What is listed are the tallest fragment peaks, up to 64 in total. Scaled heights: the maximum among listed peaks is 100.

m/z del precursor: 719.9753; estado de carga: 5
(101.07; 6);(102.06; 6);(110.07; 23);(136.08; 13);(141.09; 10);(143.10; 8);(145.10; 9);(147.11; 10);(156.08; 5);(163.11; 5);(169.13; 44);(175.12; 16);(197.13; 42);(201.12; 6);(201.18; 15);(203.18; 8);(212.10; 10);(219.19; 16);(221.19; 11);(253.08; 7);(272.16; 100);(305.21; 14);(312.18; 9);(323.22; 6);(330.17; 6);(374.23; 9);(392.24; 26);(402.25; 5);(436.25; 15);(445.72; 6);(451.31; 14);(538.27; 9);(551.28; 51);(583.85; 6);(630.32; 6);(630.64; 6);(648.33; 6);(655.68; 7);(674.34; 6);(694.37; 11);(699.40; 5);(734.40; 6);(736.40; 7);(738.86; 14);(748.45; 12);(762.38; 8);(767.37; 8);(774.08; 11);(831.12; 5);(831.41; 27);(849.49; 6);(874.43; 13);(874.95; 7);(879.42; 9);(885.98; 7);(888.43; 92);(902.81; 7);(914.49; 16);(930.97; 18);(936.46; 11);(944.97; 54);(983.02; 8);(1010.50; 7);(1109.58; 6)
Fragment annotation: y1 175.12; y2 312.18; y4 538.27; y7^2+ 583.85; y10^2+ 699.40; y13^2+ 885.98; y14^2+ 914.49; y15^2+ 983.02; y15^3+ 655.68; y17^3+ 736.40; y18^3+ 774.08; y22^3+ 902.81; b1 436.25; b2 551.28; b3 648.33; b4 762.38; b3-H2O 630.32; immonium Q 101.07; immonium E 102.06; immonium H 110.07
Best hit: [iTRAQ8plex]-MDPNQSEAVIIEHGPEFSGSPVK[iTRAQ8plex]PEHR
ID confidence: 99%
Molecular formula: C143[13C]14H247N43[15N]2O49S
Share of listed intensity explained: 24%
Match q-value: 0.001
Precursor neutral mass: 3594.840 Da

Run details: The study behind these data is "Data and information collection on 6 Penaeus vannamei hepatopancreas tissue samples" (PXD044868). The specimen is from Penaeus vannamei. The digestion used trypsin. The instrument was Q Exactive HF.